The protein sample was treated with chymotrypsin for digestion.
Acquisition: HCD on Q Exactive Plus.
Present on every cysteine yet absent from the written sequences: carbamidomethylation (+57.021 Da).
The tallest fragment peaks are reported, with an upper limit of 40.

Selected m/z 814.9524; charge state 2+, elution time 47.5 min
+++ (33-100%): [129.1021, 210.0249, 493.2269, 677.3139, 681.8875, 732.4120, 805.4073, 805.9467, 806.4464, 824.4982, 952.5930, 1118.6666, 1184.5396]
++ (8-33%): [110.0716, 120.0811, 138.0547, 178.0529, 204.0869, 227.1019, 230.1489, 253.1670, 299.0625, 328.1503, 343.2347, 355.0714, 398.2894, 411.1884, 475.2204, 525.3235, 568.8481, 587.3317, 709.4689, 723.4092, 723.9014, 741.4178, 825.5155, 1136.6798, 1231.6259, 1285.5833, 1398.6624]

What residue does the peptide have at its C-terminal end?
F, that is, phenylalanine.

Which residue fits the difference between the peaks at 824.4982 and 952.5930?
A residue mass of 128.0950, that of lysine (K), matches the observed gap of 128.0948.

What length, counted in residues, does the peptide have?
Its length is 14 residues.

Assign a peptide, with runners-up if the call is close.
IRKPTLDKPSPETF
Probability correct: 99%

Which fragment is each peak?
824.4982 → b7
806.4464 → parent-NH3²⁺
952.5930 → b8
732.4120 → b13²⁺
493.2269 → y4
805.9467 → parent-H2O²⁺
805.4073 → y7
1118.6666 → b10-H2O
681.8875 → b12²⁺
677.3139 → y6
227.1019 → int(PE)
1136.6798 → b10
398.2894 → b3
253.1670 → b2-NH3
568.8481 → b10²⁺
328.1503 → int(PET)
475.2204 → y4-H2O
723.9014 → b13-NH3²⁺
723.4092 → b13-H2O²⁺
1231.6259 → y11
120.0811 → imm. F
709.4689 → b6
411.1884 → int(PSPE)
525.3235 → b9²⁺

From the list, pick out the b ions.
b3, b6, b7, b8, b9, b10, b12 and b13.